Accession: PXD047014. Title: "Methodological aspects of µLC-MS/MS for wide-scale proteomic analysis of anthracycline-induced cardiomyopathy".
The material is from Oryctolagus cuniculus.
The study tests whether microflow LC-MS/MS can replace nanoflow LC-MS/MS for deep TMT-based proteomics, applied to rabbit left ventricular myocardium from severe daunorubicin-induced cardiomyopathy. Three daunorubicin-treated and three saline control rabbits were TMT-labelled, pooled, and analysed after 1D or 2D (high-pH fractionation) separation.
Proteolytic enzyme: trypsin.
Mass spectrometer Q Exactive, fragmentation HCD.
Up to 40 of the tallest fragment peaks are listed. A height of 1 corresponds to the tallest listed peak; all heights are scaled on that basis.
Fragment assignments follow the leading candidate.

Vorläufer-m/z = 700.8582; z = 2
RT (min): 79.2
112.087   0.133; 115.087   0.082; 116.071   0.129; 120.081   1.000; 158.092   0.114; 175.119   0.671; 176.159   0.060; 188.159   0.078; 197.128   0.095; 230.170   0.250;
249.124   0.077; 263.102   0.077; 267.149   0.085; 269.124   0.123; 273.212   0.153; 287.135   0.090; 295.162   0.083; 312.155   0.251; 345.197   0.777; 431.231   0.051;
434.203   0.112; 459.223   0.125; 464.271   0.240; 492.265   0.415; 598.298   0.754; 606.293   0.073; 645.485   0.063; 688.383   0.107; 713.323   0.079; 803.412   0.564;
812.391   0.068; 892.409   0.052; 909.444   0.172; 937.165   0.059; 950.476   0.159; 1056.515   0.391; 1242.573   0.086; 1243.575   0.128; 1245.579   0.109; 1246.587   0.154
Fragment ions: y1 +R at 175.119 | y4 +FFE at 598.298 | y5 +D at 713.323 | y6 +V at 812.391 | y7 +P at 909.444 | y8 +F at 1056.515 | b1 +[TMT6plex]-D at 345.197 | b2 +F at 492.265 | b4 +PV at 688.383 | b5 +D at 803.412 | b6 +F at 950.476 | y1-NH3 at 158.092 | y2-NH3 at 287.135 | y3-NH3 at 434.203 | a2 at 464.271 | internal PV at 197.128 | internal DF at 263.102 | internal PVD at 312.155 | internal FPVD at 459.223 | internal PVDFF at 606.293 | immonium R-NH3 at 112.087 | immonium F at 120.081 | whole tag at 230.170
Interpretation: [TMT6plex]-DFPVDFFER
How sure: 99%
Modifications: a TMT 6/10/11-plex tag on the N-terminus
Chemical formula: C64[13C]4H94N13[15N]O18
Calculated monoisotopic mass: 1399.6975 Da
Precursor mass error: +3.1 ppm
Protein: Biphenyl hydrolase like (BPHL, A0A5F9DHE0)
Residues: 142-150
Protein's organism: Oryctolagus cuniculus
Precursor neutral mass: 1399.702 Da
Order taken from the database: F7-E8